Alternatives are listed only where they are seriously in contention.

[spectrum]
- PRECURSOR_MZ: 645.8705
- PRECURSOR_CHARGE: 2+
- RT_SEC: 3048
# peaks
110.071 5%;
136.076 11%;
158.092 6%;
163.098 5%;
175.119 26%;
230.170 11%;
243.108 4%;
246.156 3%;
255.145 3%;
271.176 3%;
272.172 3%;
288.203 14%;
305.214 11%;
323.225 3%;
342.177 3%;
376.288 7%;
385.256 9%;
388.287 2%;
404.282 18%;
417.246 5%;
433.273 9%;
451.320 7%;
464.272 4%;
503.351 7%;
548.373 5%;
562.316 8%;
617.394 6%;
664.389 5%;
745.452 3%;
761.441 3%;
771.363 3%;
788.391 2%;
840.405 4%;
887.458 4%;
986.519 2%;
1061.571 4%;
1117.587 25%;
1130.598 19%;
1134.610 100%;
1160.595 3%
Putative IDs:
- (tmtpro)-VVNQEELR	near certain, 99%
Mods: a TMTpro tag on the N-terminus
Error: +0.0 ppm
Matched intensity: 32%
Explained peaks: y1 (175.119); y2 (288.203); y3 (417.246); y6 (788.391); y7 (887.458); b1 (404.282); b2 (503.351); b3 (617.394); b4 (745.452); y1-NH3 (158.092); y2-NH3 (271.176); y6-NH3 (771.363); b6-NH3 (986.519); a1 (376.288); VNQ internal (342.177); tag ion (305.214)

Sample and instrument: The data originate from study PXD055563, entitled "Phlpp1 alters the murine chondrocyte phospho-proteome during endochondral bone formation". The biological source of the sample is Mus musculus. Experimental condition: material: chondrocytes; extract: total protein (unenriched); fraction: 07. Enzymatic digestion was performed using trypsin. Analysis was carried out on Orbitrap Fusion Lumos.